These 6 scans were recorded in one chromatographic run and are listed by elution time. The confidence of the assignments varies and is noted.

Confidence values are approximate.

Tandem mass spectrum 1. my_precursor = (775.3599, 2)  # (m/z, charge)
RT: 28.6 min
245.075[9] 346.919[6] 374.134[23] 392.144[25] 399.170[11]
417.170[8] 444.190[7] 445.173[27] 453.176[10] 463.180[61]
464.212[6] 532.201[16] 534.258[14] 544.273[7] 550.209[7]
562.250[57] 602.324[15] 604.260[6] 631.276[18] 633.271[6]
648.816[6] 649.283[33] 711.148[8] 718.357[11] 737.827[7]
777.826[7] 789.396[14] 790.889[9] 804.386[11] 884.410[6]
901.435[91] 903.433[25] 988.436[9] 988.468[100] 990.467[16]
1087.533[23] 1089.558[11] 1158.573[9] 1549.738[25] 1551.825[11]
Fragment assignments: 602.324 = y(6)+ | 804.386 = y(8)+ | 901.435 = y(9)+ | 988.468 = y(10)+ | 1087.533 = y(11)+ | 544.273 = y(11)++ | 1158.573 = y(12)+ | 245.075 = b(2)+ | 392.144 = b(3)+ | 463.180 = b(4)+ | 562.250 = b(5)+ | 649.283 = b(6)+ | 884.410 = y(9)-NH3+ | 374.134 = b(3)-H2O+ | 445.173 = b(4)-H2O+ | 631.276 = b(6)-H2O+ | 534.258 = a(5)+
Peptide candidates:
#1 EDFAVSPSN[+0.9840]GEAVAR (95%)
Mods: deamidation on N9 | Theoretical neutral mass: 1548.7056 Da | Residues whose order the peaks leave open: E1-D2, S8-N9, G10-R15

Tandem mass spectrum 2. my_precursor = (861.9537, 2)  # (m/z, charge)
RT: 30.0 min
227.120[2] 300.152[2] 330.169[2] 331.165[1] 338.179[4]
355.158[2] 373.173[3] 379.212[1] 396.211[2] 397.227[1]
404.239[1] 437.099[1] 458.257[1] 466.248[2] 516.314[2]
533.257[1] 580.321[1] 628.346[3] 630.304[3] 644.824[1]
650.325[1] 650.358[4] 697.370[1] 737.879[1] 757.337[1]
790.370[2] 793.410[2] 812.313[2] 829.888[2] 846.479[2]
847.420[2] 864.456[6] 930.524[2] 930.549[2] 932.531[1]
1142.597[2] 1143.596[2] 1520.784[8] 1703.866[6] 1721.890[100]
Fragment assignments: 516.314 = y(6)+ | 930.524 = y(10)+ | 697.370 = y(14)++ | 330.169 = b(3)+ | 458.257 = b(4)+ | 630.304 = b(6)+
Peptide candidates:
#1 TVEKDGYTALQ[+0.9840]LGAGAK (30%)
#2 something unlisted (70%)

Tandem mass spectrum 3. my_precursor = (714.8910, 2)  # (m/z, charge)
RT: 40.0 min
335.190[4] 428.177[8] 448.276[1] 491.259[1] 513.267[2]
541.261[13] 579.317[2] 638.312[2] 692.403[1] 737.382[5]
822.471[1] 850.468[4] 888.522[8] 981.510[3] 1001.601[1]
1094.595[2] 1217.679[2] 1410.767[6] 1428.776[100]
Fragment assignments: 335.190 = y(3)+ | 448.276 = y(4)+ | 579.317 = y(5)+ | 692.403 = y(6)+ | 888.522 = y(8)+ | 1001.601 = y(9)+ | 1217.679 = y(11)+ | 428.177 = b(4)+ | 541.261 = b(5)+ | 638.312 = b(6)+ | 737.382 = b(7)+ | 850.468 = b(8)+ | 981.510 = b(9)+ | 1094.595 = b(10)+ | 513.267 = a(5)+ | 822.471 = a(8)+ | 1428.776 = precursor+
Peptide candidates:
#1 QT[-18.0106]SEIPVIMLTSK (85%)
#2 something unlisted (15%)
Mods: dehydration on T2 | Theoretical neutral mass: 1427.7694 Da | Residues whose order the peaks leave open: Q1-T2, S3-E4, T11-K13

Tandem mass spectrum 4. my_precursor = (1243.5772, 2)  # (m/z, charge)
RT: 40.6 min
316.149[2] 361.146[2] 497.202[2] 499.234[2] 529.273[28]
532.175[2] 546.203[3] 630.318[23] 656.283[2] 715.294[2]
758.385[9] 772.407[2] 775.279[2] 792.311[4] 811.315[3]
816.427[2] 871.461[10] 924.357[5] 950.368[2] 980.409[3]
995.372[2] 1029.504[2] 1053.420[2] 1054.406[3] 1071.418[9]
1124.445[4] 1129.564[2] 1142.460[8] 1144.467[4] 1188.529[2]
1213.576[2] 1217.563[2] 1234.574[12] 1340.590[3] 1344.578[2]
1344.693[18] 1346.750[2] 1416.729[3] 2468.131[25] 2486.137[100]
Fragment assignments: 529.273 = y(4)+ | 630.318 = y(5)+ | 758.385 = y(6)+ | 871.461 = y(7)+ | 1344.693 = y(11)+ | 546.203 = b(5)+ | 924.357 = b(8)+ | 1071.418 = b(9)+ | 1142.460 = b(10)+ | 792.311 = b(7)-H2O+ | 1053.420 = b(9)-H2O+ | 1054.406 = b(9)-NH3+ | 1124.445 = b(10)-H2O+ | 1234.574 = precursor-H2O++ | 2486.137 = precursor+ | 316.149 = int. DTV
Peptide candidates:
#1 DDTVDTYNFAPVNYIQTPQER (90%)
Mods: none | Theoretical neutral mass: 2485.1397 Da | Peptide ends: one end was not made by the enzyme | Residues whose order the peaks leave open: D1-D5, T6-N8, P11-Y14, P18-R21

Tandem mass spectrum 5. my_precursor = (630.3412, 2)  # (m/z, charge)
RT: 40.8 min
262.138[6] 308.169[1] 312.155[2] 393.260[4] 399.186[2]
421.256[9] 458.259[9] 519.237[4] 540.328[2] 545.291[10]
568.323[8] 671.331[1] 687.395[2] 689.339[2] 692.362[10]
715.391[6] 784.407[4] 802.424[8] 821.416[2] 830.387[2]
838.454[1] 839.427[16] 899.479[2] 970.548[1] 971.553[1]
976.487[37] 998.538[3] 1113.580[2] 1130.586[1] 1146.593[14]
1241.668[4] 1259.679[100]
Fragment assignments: 262.138 = y(2)+ | 458.259 = y(4)+ | 545.291 = y(5)+ | 692.362 = y(6)+ | 839.427 = y(7)+ | 976.487 = y(8)+ | 1146.593 = y(10)+ | 421.256 = b(4)+ | 568.323 = b(5)+ | 715.391 = b(6)+ | 802.424 = b(7)+ | 899.479 = b(8)+ | 998.538 = b(9)+ | 1113.580 = b(10)+ | 821.416 = y(7)-H2O+ | 784.407 = b(7)-H2O+ | 393.260 = a(4)+ | 540.328 = a(5)+ | 687.395 = a(6)+ | 970.548 = a(9)+ | 1259.679 = precursor+ | 308.169 = int. GIH | 312.155 = int. PVD | 399.186 = int. SPVD | 519.237 = int. HFFS | 971.553 = a(9)+ isotope
Peptide candidates:
#1 IGIHFFSPVDK (99%)
Mods: none | Theoretical neutral mass: 1258.6710 Da | Peptide ends: one end was not made by the enzyme | Residues whose order the peaks leave open: G2-I3

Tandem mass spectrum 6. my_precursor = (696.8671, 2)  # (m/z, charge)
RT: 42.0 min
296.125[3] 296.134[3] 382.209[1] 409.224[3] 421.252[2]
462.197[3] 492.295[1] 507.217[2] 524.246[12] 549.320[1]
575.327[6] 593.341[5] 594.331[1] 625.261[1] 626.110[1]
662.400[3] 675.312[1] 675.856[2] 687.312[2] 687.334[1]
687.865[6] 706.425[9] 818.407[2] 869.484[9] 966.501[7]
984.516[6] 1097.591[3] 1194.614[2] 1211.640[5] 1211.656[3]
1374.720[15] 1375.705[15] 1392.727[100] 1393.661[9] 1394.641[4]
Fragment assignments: no ion series assigned
Peptide candidates: unidentified

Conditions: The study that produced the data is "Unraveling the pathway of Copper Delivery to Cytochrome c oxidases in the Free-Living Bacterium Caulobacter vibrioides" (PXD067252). The sample was sourced from Caulobacter vibrioides NA1000. Recorded for this sample: strain: NA1000; material: whole cells. Digestion enzyme: trypsin. The instrument in this experiment was timsTOF Pro.